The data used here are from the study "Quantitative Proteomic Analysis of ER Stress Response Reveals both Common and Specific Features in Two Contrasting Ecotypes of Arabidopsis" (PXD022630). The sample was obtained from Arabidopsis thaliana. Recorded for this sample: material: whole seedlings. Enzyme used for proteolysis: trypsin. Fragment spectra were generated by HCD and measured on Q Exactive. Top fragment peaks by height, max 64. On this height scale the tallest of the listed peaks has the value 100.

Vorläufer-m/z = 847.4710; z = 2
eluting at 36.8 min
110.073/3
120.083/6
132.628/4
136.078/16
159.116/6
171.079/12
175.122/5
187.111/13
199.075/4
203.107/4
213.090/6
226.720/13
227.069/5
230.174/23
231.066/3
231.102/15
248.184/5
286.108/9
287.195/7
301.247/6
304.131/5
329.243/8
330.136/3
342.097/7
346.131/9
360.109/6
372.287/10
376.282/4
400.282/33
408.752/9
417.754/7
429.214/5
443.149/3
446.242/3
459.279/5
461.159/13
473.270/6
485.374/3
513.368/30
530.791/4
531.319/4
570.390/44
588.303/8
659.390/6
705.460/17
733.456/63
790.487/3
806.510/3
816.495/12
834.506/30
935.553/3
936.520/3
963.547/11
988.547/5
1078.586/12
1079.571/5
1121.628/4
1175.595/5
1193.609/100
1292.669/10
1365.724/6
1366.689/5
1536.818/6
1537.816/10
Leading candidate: (+229.16)-VAMQVTELFPSSR
Confidence: strong
Modified residues: a TMT 6/10/11-plex tag on the N-terminus | Monoisotopic mass: 1692.9072 Da | Precursor error: +12.0 ppm | Cleavages seen: 7 of 12 | Residues whose order the peaks leave open: V5-E7, L8-F9, P10-S12
Identified fragments: 175.122 [y_1 +R]; 446.242 [y_4 +PSS]; 329.243 [b_1 +(+229.16)-V]; 400.282 [b_2 +A]; 531.319 [b_3 +M]; 659.390 [b_4 +Q]; 988.547 [b_7 +VTE]; 429.214 [y_4-NH3]; 301.247 [a_1]; 372.287 [a_2]; 120.083 [immonium F]; 230.174 [cleaved tag]